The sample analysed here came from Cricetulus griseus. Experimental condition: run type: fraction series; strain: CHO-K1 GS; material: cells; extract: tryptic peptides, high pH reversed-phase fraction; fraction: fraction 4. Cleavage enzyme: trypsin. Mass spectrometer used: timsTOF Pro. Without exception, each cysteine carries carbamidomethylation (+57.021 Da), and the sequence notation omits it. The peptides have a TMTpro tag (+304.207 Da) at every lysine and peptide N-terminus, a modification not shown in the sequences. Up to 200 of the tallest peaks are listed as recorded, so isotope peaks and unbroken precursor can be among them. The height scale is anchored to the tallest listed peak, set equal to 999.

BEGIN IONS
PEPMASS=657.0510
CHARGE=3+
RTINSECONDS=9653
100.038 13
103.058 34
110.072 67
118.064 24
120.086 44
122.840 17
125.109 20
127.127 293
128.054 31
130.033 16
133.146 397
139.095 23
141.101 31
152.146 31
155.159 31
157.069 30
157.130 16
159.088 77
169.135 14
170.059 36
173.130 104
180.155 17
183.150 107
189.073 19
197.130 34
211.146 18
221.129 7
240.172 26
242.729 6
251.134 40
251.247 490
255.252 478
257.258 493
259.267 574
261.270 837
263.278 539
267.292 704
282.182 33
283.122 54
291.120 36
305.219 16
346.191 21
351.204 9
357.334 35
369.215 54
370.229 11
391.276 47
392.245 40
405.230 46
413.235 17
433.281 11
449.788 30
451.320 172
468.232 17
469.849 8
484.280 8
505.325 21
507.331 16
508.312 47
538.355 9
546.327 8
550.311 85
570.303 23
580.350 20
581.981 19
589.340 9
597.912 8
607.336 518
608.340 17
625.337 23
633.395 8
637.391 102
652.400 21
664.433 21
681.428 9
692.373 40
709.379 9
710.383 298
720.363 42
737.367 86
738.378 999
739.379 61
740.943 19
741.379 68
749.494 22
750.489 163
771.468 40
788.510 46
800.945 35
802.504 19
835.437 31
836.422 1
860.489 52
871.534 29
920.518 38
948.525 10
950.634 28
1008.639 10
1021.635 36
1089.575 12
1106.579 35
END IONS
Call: SASGMPLASLLWK
Estimated confidence: 99%
Theoretical neutral mass: 1968.1363 Da; Precursor mass error: -2.6 ppm; Share of listed intensity explained: 36%; Cleavages seen: 10 of 12; Source protein: Vacuolar protein sorting-associated protein 16 homolog (Vps16, G3H445); Position in protein: 70-82; Species: Cricetulus griseus; Precursor neutral mass: 1968.131 Da; Termini: one end was not made by the enzyme
Peak labels:
127.127 reporter ion
133.146 reporter ion
282.182 int. PLA
369.215 int. PLAS
392.245 b1
451.320 y1
550.311 b3
607.336 b4
608.340 b4 M+1
637.391 y2
710.383 a5
720.363 b5-H2O
738.378 b5
739.379 b5 M+1
750.489 y3
835.437 b6
920.518 a7
948.525 b7
1021.635 y6
1106.579 b9